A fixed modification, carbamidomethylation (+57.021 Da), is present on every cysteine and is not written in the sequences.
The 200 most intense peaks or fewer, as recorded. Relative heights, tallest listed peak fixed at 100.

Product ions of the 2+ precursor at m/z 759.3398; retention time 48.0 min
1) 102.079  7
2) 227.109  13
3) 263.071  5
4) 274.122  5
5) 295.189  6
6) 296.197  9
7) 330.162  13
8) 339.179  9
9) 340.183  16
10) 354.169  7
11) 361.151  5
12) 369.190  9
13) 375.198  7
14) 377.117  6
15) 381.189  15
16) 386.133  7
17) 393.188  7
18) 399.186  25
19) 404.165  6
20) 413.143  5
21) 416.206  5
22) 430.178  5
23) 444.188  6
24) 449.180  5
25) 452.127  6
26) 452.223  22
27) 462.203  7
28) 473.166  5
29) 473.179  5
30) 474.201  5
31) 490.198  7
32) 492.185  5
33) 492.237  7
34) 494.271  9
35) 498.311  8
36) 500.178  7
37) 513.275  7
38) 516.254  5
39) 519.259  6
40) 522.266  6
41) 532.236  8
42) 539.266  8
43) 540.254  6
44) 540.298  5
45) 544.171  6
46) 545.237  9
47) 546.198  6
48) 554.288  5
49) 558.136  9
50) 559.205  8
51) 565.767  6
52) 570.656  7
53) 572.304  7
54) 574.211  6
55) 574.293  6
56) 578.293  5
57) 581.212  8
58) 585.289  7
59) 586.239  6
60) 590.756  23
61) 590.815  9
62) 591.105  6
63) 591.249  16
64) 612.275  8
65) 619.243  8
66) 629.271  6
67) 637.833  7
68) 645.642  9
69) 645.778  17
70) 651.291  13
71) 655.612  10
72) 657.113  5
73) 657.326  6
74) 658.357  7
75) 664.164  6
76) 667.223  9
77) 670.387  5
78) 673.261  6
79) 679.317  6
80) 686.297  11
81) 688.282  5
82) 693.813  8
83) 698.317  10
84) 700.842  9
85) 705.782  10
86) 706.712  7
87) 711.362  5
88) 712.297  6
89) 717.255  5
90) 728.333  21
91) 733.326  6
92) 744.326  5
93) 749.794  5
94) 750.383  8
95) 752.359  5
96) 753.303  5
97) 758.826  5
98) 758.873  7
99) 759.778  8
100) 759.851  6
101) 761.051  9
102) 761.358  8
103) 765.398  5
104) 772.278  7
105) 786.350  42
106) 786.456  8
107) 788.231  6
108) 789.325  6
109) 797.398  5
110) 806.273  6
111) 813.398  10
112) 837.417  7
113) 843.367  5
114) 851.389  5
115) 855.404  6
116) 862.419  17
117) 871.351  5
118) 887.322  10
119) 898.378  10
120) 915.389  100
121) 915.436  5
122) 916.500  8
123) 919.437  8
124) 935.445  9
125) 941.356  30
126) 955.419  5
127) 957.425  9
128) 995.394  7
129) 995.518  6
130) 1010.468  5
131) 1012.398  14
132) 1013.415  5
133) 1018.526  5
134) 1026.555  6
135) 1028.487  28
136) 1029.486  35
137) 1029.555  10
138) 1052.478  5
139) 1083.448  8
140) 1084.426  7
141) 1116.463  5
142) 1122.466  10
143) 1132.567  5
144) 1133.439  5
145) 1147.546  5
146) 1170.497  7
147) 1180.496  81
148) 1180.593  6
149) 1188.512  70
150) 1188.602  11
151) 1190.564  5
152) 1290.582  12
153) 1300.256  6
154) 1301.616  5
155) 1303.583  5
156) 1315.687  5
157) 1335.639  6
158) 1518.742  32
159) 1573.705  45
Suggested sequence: SELCLEGYNNYR - secure
Mods: only the fixed ones
Precursor error: +2.2 ppm
Cleavages seen: 7 of 11
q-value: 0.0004
Order taken from the database: S1-E2, G7-N9, Y11-R12
Peak labels: 330.162 (b3), 449.180 (internal-GYNN), 452.223 (y3), 462.203 (a4), 490.198 (b4), 586.239 (y9-NH3²⁺), 651.291 (y10²⁺), 712.297 (y5-NH3), 786.350 (y6), 898.378 (y7-NH3), 915.389 (y7), 1010.468 (y8-H2O), 1028.487 (y8), 1029.486 (y8 iso1), 1170.497 (y9-H2O), 1180.496 (b10), 1188.512 (y9)

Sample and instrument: The proteins underwent trypsin digestion. What were the spectra measured on? timsTOF Pro.